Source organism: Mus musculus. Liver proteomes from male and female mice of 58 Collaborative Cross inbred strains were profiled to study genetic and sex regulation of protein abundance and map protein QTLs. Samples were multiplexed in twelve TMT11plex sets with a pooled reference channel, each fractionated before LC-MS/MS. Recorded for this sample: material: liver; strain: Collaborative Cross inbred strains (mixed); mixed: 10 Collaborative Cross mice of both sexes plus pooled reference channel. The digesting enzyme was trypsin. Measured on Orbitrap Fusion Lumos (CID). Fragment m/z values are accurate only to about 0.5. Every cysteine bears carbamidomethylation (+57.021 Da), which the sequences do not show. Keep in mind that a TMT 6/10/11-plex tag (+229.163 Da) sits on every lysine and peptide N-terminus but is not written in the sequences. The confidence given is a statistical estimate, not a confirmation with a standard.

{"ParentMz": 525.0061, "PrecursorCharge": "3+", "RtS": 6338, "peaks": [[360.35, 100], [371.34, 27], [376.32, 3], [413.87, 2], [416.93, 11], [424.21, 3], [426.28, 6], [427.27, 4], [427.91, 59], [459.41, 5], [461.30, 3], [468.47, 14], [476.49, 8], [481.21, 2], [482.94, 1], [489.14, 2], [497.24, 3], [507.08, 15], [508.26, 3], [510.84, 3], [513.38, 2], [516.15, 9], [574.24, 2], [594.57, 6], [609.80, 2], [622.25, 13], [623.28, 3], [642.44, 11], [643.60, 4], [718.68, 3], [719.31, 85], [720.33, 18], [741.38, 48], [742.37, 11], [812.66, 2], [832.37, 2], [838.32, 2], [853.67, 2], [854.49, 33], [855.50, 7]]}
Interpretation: VSLLVLPPVPGPR [99%]
Modified residues: only the fixed ones
Monoisotopic mass: 1571.9966 Da
Share of listed intensity explained: 82%
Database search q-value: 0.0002
Measured neutral mass: 1571.996 Da
Residues whose order the peaks leave open: V1-V5, P8-V9, P10-R13
Peaks accounted for: 426.28: y4; 622.25: y6; 719.31: y7; 360.35: y7++; 832.37: y8; 416.93: y8++; 741.38: b5; 371.34: b5++; 854.49: b6; 427.91: b6++; 476.49: b7++; 642.44: b4 or b11-H2O++; 623.28: y6 isotope; 720.33: y7 isotope; 742.37: b5 isotope; 855.50: b6 isotope